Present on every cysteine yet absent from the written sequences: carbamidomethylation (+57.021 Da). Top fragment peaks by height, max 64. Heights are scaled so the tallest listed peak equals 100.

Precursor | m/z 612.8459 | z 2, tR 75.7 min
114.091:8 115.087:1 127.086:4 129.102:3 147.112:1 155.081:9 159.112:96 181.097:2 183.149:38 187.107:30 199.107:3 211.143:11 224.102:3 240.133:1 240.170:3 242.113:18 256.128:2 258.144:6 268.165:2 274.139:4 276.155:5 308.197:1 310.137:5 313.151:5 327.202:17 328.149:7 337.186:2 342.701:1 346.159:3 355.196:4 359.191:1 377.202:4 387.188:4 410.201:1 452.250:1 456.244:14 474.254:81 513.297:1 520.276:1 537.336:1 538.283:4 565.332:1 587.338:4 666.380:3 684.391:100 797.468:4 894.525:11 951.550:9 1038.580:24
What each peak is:
684.391: y6
159.112: a2
474.254: y4
183.149: internal-PI-CO
187.107: b2
1038.580: y10
242.113: internal-SGP
456.244: y4-H2O
894.525: y8
211.143: internal-PI
155.081: internal-GP
951.550: y9
328.149: internal-PTE
258.144: y2-H2O
276.155: y2
313.151: b4-H2O
310.137: internal-PTE-H2O
587.338: y5
538.283: internal-PLPTE
377.202: y3
355.196: internal-SGPI
127.086: internal-GP-CO
797.468: y7
274.139: b3
199.107: internal-PT
129.102: y1-H2O
666.380: y6-H2O
224.102: internal-SGP-H2O
181.097: internal-PT-H2O
268.165: internal-GPI
256.128: b3-H2O
147.112: y1
410.201: b5-H2O
359.191: y3-H2O
342.701: y6^2+
308.197: internal-PIP
Best hit: SVSGPIPLPTEK [confident]
Elemental formula: C55H93N13O18
Monoisotopic mass: 1223.6762 Da
Error: +0.9 ppm
Explained intensity: 92%
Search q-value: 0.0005
Protein match: Small ribosomal subunit protein uS10 (rpsJ, P21471)
Residues: 35-46
Species: Bacillus subtilis
Neutral mass: 1223.677 Da
Specificity: one end was not made by the enzyme

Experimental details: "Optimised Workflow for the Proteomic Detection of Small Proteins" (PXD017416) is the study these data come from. Sample organism: Bacillus subtilis subsp. subtilis str. 168. Conditions of this sample: strain: 168 trp+; material: cells (intracellular proteins); extract: Lys-C digest; method: Q Exactive, HCD. Spectra were acquired by HCD fragmentation.